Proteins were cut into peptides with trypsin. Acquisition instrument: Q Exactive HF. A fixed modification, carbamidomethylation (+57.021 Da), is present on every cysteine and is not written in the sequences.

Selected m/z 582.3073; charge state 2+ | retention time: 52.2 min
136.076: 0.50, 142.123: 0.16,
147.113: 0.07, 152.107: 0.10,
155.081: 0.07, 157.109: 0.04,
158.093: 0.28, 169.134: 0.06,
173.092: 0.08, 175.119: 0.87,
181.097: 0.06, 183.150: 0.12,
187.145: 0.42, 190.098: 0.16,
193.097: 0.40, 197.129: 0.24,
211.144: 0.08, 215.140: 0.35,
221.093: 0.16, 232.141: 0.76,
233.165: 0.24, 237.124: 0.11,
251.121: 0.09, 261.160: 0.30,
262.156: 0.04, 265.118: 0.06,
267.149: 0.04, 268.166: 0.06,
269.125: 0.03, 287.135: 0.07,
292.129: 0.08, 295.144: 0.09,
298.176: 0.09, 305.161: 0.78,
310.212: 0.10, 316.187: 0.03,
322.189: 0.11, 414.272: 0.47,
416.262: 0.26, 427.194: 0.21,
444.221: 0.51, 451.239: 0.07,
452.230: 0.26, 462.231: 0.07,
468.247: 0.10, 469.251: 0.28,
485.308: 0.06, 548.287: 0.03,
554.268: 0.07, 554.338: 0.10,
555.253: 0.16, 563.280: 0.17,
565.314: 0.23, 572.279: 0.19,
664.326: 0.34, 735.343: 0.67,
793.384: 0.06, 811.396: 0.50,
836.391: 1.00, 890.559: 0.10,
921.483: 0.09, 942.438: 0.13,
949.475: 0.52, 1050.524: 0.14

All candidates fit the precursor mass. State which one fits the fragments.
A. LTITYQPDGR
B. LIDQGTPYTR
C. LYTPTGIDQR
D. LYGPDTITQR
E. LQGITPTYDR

The answer is A.

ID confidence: 99%
Labelled peaks:
m/z 836.391: y7
m/z 175.119: y1
m/z 232.141: y2
m/z 735.343: y6
m/z 949.475: y8
m/z 444.221: y4
m/z 136.076: Y immonium
m/z 187.145: a2
m/z 215.140: b2
m/z 158.093: y1-NH3
m/z 197.129: b2-H2O
m/z 427.194: y4-NH3
m/z 572.279: y5
m/z 555.253: y5-NH3
m/z 1050.524: y9
m/z 237.124: TY-CO internal
m/z 310.212: b3-H2O
m/z 298.176: TIT-H2O internal
m/z 292.129: YQ internal
m/z 554.268: y5-H2O
m/z 265.118: TY internal
m/z 157.109: y1-H2O
m/z 316.187: TIT internal
Likely interfering peptide: GYMFTTSAER [z=2] - b2 221.093, y4 462.231, y5 563.280, y6 664.326, y7 811.396, y8 942.438